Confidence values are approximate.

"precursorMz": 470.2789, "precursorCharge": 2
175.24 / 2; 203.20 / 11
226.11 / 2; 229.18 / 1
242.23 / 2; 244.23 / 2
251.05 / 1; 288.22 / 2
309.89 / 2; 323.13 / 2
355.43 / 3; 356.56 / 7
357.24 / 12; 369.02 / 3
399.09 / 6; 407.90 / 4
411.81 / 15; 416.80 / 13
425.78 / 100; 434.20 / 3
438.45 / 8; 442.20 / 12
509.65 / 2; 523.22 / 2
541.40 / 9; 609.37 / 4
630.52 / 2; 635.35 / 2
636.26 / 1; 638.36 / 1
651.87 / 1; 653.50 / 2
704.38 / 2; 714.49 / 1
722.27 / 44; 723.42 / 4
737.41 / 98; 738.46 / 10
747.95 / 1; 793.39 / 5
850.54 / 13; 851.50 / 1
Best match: KPDSLPVLA
Posterior probability: 98%
Close rivals: none found
PTMs: none
Theoretical neutral mass: 938.5437 Da
Matched intensity: 63%
Backbone bonds with an ion: 4 of 8
Protein: Repressor Rok (rok, O34857)
Residues: 58-66
Observed mass: 938.543 Da
Peptide ends: one end was not made by the enzyme
Fragment matches: 203.20 is y2; 416.80 is b8-H2O^2+; 425.78 is b8^2+; 541.40 is b5; 638.36 is b6; 737.41 is b7; 738.46 is b7 M+1; 793.39 is y8-H2O; 850.54 is b8; 851.50 is b8 M+1

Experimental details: The sample originates from Bacillus subtilis subsp. subtilis str. 168. FLAG-tagged protein pulled down with anti-FLAG M2 beads from LB-grown cells, SDS-PAGE, in-gel trypsin digestion, C18 cleanup; Easy-nLC 1200, 50 cm C18 column, 60 min gradient, Q Exactive Plus, HCD, label-free. Enzyme: trypsin. Measurements were performed with Q Exactive Plus as the instrument. Expect fragment mass errors of up to 0.5 m/z.